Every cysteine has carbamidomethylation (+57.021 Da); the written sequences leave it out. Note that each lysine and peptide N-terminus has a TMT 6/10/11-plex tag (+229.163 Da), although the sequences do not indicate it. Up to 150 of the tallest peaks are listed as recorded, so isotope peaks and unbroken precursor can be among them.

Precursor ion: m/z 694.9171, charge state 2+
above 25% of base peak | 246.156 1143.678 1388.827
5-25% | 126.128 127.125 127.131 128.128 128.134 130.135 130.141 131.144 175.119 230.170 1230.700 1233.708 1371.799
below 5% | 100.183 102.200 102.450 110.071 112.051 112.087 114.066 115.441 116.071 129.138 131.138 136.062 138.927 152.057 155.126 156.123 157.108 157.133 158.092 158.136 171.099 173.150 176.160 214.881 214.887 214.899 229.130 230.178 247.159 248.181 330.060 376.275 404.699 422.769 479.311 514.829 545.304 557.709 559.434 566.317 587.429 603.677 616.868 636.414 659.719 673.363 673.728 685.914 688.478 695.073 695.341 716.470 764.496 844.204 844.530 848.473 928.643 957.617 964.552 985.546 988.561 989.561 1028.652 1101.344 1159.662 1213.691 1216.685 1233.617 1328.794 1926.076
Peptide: KEQLADAR (0.99)
Precursor neutral mass: 1387.820 Da
Residues the ladder does not order: none
Ions assigned: R-NH3 immonium = 112.087; tag reporter = 126.128; tag reporter = 127.125; tag reporter = 127.131; tag reporter = 128.128; tag reporter = 128.134; tag reporter = 129.138; tag reporter = 130.135; tag reporter = 130.141; tag reporter = 131.138; tag reporter = 131.144; y1-H2O = 157.108; y1-NH3 = 158.092; y1 = 175.119; y2-NH3 = 229.130; tag ion = 230.170; y2 = 246.156; y2 isotope = 247.159; b4^2+ = 479.311; b5^2+ = 514.829; y5 = 545.304; a1 = 559.434; b1 = 587.429; y6 = 673.363; p-H2O^2+ = 685.914; a2 = 688.478; b2 = 716.470; b3 = 844.530; b4 = 957.617; b5 = 1028.652; b6 = 1143.678; p = 1388.827

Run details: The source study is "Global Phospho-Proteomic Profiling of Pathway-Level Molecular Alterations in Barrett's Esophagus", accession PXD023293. Sample source (organism): Homo sapiens. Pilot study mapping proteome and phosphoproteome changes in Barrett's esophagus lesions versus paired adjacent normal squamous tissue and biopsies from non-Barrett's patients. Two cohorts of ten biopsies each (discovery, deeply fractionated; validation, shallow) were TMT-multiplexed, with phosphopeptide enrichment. Sample details: material: esophageal biopsy; multiplexed: Barrett's esophagus, paired adjacent normal and non-Barrett's control biopsies. Protease used: trypsin. Mass spectrometer: Q Exactive HF-X. Multiply charged fragments may be listed at their singly charged m/z, since the data were charge-deconvoluted.